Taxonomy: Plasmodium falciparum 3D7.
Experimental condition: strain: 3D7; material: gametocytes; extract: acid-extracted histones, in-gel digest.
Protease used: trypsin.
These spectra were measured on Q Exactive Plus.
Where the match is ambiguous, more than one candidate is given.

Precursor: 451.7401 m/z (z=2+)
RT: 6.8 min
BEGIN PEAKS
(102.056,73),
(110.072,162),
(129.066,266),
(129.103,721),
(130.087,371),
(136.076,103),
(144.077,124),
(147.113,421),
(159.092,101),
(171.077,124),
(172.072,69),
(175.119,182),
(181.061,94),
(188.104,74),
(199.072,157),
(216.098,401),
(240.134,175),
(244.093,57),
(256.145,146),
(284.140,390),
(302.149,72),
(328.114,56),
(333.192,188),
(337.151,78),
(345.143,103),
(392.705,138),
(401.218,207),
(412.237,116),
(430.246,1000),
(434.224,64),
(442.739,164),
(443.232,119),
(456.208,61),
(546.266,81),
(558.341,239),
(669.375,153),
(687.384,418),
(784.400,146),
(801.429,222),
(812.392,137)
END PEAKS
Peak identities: 147.113: y1 +K, 333.192: y2 +W, 430.246: y3 +P, 558.341: y4 +K, 687.384: y5 +E, 801.429: y6 +N, 401.218: y6^2, 216.098: b2 +TN, 345.143: b3 +E, 129.103: y1-H2O, 130.087: y1-NH3, 412.237: y3-H2O, 669.375: y5-H2O, 784.400: y6-NH3, 392.705: y6-NH3^2, 199.072: b2-NH3, 328.114: b3-NH3, 456.208: b4-NH3, 188.104: a2, 442.739: p-H2O^2, 443.232: p-NH3^2, 244.093: int. NE, 256.145: int. PW-CO, 284.140: int. PW, 102.056: immonium E, 159.092: immonium W
Assignment: TNEKPWK
P(correct): 99%
Matched intensity: 78%
Cleavages seen: 6 of 6
From protein: Thioredoxin-like mero protein (PF3D7_1104400, Q8IIV8)
Neutral mass: 901.466 Da
Residues the ladder does not order: none